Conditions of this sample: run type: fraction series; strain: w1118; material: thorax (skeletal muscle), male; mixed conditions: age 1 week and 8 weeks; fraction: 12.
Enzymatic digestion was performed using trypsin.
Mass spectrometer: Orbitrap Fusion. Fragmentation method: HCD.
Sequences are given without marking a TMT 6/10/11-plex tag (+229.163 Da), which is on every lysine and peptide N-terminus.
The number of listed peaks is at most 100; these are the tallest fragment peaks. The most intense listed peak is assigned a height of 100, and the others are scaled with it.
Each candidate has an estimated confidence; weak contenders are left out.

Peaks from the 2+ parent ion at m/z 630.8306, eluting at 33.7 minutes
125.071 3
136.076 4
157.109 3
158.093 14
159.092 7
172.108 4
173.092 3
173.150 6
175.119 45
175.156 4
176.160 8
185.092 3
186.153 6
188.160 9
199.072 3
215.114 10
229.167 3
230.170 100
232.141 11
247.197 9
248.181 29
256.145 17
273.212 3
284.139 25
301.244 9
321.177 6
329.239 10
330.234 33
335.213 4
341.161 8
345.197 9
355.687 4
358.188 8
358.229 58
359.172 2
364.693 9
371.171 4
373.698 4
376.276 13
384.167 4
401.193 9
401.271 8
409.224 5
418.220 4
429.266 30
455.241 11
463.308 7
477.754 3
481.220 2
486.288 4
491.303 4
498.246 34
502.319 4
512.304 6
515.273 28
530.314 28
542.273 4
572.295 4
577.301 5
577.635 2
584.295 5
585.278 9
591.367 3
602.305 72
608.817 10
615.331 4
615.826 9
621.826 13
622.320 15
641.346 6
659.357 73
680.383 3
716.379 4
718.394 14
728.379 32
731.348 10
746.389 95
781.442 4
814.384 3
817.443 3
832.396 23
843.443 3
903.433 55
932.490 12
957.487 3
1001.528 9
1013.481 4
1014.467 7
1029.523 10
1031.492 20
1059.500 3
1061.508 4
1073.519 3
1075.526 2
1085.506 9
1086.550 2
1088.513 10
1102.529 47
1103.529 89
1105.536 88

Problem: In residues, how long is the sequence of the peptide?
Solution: Peptide length = 9 residues.

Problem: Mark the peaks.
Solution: 230.170 whole tag | 746.389 b(5) | 659.357 b(4) | 602.305 y(5) | 358.229 b(1) | 903.433 y(8) | 175.119 y(1) | 498.246 y(4)-NH3 | 330.234 a(1) | 728.379 b(5)-H2O | 429.266 b(2) | 530.314 b(3) | 515.273 y(4) | 284.139 internal PW | 832.396 y(7) | 256.145 internal PW-CO | 622.320 parent-NH3²⁺ | 158.093 y(1)-NH3 | 718.394 a(5) | 621.826 parent-H2O²⁺ | 232.141 y(2) | 215.114 y(2)-NH3 | 731.348 y(6) | 1029.523 b(7) | 1001.528 a(7) | 585.278 y(5)-NH3 | 401.193 y(3)-NH3 | 341.161 internal PWG | 401.271 a(2) | 159.092 imm(W) | 641.346 b(4)-H2O | 512.304 b(3)-H2O | 584.295 y(5)-H2O | 502.319 a(3) | 371.171 internal SPW | 418.220 y(3) | 843.443 b(6) | 185.092 internal SP | 173.092 internal AT | 157.109 y(1)-H2O | 814.384 y(7)-H2O | 1086.550 b(8)

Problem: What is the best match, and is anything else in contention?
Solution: QATESPWGR (confident)

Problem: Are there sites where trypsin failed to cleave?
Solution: Zero.